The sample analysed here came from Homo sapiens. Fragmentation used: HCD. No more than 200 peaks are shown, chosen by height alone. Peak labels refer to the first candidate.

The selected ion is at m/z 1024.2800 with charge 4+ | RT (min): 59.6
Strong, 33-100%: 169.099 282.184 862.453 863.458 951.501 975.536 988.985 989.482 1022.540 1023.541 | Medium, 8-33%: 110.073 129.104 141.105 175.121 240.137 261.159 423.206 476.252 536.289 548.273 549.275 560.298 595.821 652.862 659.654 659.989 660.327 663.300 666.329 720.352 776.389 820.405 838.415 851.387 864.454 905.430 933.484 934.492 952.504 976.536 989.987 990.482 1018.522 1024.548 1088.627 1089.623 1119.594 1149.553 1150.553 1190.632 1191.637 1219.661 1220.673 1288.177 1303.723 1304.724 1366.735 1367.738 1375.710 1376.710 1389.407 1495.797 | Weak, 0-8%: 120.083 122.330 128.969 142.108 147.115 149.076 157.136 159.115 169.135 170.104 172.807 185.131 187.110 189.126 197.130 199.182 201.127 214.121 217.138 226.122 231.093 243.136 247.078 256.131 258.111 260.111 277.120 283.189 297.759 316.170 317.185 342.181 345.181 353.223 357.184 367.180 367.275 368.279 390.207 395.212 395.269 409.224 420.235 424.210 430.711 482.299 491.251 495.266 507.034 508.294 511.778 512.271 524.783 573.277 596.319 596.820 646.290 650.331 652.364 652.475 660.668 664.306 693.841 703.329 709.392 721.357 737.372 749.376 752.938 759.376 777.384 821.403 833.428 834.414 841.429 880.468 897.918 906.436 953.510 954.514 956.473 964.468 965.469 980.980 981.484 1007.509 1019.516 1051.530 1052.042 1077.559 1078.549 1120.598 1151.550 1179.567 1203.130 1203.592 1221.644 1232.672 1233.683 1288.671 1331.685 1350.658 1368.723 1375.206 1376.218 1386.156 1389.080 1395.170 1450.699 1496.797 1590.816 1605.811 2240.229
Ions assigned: [(147.115, "y1 +K"), (261.159, "y2 +N"), (390.207, "y3 +E"), (491.251, "y4 +T"), (548.273, "y5 +G"), (663.300, "y6 +D"), (776.389, "y7 +L"), (905.430, "y8 +E"), (1018.522, "y9 +L"), (1149.553, "y10 +M"), (1605.811, "y14"), (1288.177, "y23^2"), (1331.685, "y24^2 +S"), (1375.206, "y25^2 +S"), (666.329, "b6"), (880.468, "b8 +TI"), (951.501, "b9 +A"), (476.252, "b9^2"), (524.783, "b10^2 +P"), (1119.594, "b11 +A"), (560.298, "b11^2"), (1232.672, "b12 +L"), (129.104, "y1-H2O"), (1051.530, "y18-H2O^2"), (749.376, "b7-H2O"), (862.453, "b8-H2O"), (933.484, "b9-H2O"), (187.110, "a2"), (240.137, "internal-APA"), (282.184, "internal-IAP"), (345.181, "internal-ISSG"), (353.223, "internal-IAPA"), (395.269, "internal-PALI"), (110.073, "imm. H"), (283.189, "internal-IAP iso1"), (549.275, "y5 iso1"), (664.306, "y6 iso1"), (863.458, "b8-H2O iso1"), (864.454, "b8-H2O iso2"), (906.436, "y8 iso1"), (934.492, "b9-H2O iso1"), (952.504, "b9 iso1"), (953.510, "b9 iso2"), (954.514, "b9 iso3"), (1120.598, "b11 iso1"), (1150.553, "y10 iso1"), (1151.550, "y10 iso2"), (1233.683, "b12 iso1"), (1288.671, "y23^2 iso1"), (1375.710, "y25^2 iso1"), (1376.218, "y25^2 iso2"), (1376.710, "y25^2 iso3")]
Proposed peptide: VDHINSTIAPALISSGLSVVEQEKLDN(+0.98)LMLELDGTENK
Conf.: 0.50
Other contenders: VDHINSTIAPALISSGLSVVEQ(+0.98)EKLDNLMLELDGTENK, 0.40
These differ only in where the modification sits.
Protein match: Gamma-enolase (ENO2, P09104) | Species: Homo sapiens | Observed mass: 4093.091 Da